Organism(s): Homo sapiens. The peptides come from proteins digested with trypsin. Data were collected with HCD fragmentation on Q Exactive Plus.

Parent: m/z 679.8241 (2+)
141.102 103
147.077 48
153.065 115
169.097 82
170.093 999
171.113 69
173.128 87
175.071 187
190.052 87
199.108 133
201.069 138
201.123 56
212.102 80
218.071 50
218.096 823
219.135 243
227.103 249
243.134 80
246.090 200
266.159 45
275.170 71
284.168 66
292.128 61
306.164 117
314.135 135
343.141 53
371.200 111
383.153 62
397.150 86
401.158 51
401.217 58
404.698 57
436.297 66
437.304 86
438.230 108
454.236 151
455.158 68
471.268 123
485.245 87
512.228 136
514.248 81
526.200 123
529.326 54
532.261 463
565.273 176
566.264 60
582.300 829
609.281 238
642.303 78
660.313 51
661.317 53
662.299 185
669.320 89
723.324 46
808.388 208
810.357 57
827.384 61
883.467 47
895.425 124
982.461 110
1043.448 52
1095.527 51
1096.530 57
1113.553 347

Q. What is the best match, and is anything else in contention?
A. NMPNK(+114.04)QPESSL
Estimated probability: 99%
Also possible: n/a

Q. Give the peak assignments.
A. y2 +SL = 219.135, y3 +S = 306.164, y5 +PE = 532.261, y6 +Q = 660.313, y9 +PNK(+114.04) = 1113.553, b2 +NM = 246.090, b3 +P = 343.141, b6 +NK(+114.04)Q = 827.384, y2-H2O = 201.123, y5-H2O = 514.248, y6-H2O = 642.303, y9-H2O = 1095.527, y9-NH3 = 1096.530, b6-NH3 = 810.357, a2 = 218.096, int. PES = 314.135, int. NK(+114.04)Q = 485.245, int. PNK(+114.04)Q = 582.300

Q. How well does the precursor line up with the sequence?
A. A theoretical m/z of 679.8221 puts the error at +3.0 ppm.